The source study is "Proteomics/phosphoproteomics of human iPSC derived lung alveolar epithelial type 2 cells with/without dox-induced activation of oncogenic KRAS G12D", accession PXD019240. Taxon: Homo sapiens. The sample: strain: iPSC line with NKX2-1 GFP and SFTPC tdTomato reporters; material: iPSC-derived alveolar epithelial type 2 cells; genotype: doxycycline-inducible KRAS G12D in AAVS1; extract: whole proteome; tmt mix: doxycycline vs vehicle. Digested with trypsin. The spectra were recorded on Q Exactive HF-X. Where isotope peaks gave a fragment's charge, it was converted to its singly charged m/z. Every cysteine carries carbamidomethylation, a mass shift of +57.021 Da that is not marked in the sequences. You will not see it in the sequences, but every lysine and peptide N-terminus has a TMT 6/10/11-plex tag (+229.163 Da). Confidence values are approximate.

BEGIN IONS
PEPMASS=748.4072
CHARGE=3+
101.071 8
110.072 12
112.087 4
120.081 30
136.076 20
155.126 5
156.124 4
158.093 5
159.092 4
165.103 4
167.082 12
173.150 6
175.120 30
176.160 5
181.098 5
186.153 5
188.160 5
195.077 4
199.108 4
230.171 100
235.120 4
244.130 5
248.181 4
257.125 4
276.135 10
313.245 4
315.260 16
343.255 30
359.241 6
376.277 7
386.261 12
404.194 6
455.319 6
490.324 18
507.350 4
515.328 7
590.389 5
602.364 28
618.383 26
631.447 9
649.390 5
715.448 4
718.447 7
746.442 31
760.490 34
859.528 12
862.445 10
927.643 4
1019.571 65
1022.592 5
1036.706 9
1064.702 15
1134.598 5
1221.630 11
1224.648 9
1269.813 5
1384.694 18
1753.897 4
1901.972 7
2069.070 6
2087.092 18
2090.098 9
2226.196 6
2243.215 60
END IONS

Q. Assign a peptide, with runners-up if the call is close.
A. LFQQIYSDGSDEVKR (99%)

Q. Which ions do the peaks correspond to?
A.
- immonium Q, 101.071
- immonium R-NH3, 112.087
- immonium F, 120.081
- immonium Y, 136.076
- y1-NH3, 158.093
- y1, 175.120
- cleaved tag, 230.171
- int(QQ), 257.125
- int(FQ), 276.135
- a1, 315.260
- b1, 343.255
- int(FQQ), 404.194
- b2, 490.324
- a3, 590.389
- b3, 618.383
- y3, 631.447
- a4, 718.447
- b4, 746.442
- y4, 760.490
- b5, 859.528
- y7, 1019.571
- b6, 1022.592
- y8, 1134.598
- y9, 1221.630
- b8, 1224.648
- y10, 1384.694
- y13, 1753.897
- parent, 2243.215

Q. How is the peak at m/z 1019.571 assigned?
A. It is y7 at m/z 1019.571: the last 7 residues (GSDEVKR), charge 1+.

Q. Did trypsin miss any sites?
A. missed=1; after K14.

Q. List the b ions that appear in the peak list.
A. b1, b2, b3, b4, b5, b6 and b8.

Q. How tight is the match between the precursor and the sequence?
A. The theoretical value, m/z 748.4073, yields a relative error of -0.1 ppm.